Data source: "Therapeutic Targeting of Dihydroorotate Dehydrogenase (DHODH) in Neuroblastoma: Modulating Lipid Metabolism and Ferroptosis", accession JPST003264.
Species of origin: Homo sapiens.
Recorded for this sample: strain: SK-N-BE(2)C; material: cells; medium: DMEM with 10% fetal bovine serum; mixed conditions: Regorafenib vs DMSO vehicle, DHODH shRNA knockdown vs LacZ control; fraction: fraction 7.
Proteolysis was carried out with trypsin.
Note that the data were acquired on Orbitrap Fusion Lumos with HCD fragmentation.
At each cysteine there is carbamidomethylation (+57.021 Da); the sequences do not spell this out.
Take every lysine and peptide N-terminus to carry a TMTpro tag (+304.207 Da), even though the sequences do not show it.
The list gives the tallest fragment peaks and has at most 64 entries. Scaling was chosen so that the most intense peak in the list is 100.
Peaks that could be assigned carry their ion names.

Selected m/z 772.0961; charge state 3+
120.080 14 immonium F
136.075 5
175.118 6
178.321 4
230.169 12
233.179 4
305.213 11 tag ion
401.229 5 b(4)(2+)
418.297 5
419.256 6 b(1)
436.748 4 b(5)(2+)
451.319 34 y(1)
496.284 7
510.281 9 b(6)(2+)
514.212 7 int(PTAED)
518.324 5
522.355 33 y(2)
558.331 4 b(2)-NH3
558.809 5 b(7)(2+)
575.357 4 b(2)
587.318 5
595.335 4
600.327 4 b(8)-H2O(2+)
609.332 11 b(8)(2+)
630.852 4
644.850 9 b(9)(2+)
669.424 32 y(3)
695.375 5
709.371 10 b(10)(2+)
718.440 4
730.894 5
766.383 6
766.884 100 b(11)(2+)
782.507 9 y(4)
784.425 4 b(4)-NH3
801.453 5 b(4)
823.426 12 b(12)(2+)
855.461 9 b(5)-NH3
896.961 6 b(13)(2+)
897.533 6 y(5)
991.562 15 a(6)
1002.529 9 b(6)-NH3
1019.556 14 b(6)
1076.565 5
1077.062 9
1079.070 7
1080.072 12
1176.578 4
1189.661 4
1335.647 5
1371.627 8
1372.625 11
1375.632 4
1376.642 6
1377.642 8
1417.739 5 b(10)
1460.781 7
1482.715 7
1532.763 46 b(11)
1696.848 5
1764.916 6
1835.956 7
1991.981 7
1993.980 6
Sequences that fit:
#1 NRPEAFPTAEDIFAK (confidence 0.99)
Modifications: only the fixed ones
Backbone bonds with an ion: 13 of 14
Taxon: Homo sapiens